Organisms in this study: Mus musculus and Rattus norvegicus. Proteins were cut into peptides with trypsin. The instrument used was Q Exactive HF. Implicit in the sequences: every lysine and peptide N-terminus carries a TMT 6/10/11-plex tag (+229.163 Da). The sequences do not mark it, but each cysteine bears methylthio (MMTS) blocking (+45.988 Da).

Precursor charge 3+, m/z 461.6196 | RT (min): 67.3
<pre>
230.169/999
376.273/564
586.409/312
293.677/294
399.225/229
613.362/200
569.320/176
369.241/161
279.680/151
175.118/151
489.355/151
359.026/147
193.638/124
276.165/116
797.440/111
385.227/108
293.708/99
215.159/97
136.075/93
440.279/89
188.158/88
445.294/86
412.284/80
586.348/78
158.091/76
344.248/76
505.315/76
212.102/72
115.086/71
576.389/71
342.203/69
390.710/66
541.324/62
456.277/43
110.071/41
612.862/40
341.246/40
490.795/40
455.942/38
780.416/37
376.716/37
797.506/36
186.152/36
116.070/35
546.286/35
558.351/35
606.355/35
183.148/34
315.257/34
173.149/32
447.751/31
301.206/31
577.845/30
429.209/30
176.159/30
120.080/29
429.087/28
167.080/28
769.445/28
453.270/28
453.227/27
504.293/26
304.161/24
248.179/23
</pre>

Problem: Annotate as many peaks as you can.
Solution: 376.273 is y1, 489.355 is y2, 586.409 is y3, 293.708 is y3^2, 797.506 is y5, 193.638 is b1^2, 586.348 is b3, 293.677 is b3^2, 342.203 is b4^2, 797.440 is b5, 399.225 is b5^2, 447.751 is b6^2, 504.293 is b7^2, 440.279 is b2-NH3, 569.320 is b3-NH3, 780.416 is b5-NH3, 390.710 is b5-NH3^2, 558.351 is a3, 769.445 is a5, 455.942 is p-NH3^3, 212.102 is PN internal, 230.169 is whole tag, 456.277 is p-NH3^3 iso1

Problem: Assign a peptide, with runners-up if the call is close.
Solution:
1) RAEPNPLK (99%)

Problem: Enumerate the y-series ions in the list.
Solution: y1, y2, y3 and y5.

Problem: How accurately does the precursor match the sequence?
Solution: The expected m/z is 461.6222, making the error -5.6 ppm.